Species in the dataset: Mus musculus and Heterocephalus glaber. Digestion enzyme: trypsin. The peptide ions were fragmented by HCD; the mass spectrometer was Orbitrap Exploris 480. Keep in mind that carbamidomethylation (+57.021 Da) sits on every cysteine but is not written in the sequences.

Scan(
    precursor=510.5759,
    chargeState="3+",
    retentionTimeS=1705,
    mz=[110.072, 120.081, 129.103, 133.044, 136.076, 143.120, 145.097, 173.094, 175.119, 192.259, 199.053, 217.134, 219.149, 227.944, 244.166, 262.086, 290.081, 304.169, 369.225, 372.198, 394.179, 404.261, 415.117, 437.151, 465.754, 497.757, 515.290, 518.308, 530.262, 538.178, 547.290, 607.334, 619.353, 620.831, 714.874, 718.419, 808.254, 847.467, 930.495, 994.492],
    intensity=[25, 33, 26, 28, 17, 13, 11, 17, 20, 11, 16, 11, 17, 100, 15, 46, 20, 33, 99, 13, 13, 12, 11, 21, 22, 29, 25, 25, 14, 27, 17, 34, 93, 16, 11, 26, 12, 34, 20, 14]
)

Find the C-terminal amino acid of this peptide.
Arginine, i.e. R.

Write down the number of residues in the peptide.
Number of residues: 12.

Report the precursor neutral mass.
The calculation (m/z − 1.00728) × 3 returns 1528.706 Da.

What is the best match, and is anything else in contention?
  CEFVM(ox)EVTNKTR [99%]

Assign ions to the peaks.
y5 (619.353) | a2 (262.086) | y7 (847.467) | immonium F (120.081) | y8++ (497.757) | a1 (133.044) | y6 (718.419) | y9-CH4SO++ (515.290) | y4 (518.308) | y8-CH4SO++ (465.754) | b3 (437.151) | y1 (175.119) | b2 (290.081) | y9++ (547.290) | y10++ (620.831) | y8 (994.492) | int. FVM(ox) (394.179) | y3 (404.261)

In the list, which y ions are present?
y1, y3, y4, y5, y6, y7, y8, y9 and y10.

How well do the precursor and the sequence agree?
The calculated m/z is 510.5744, so the error is +2.9 ppm.

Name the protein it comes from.
UTP--glucose-1-phosphate uridylyltransferase (Ugp2, Q91ZJ5, Mus musculus), residues 276 to 287; the same sequence is also encoded elsewhere (other genes: 1).

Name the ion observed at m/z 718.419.
You are looking at y6 at m/z 718.419, which corresponds to the last 6 residues (VTNKTR), charge 1+.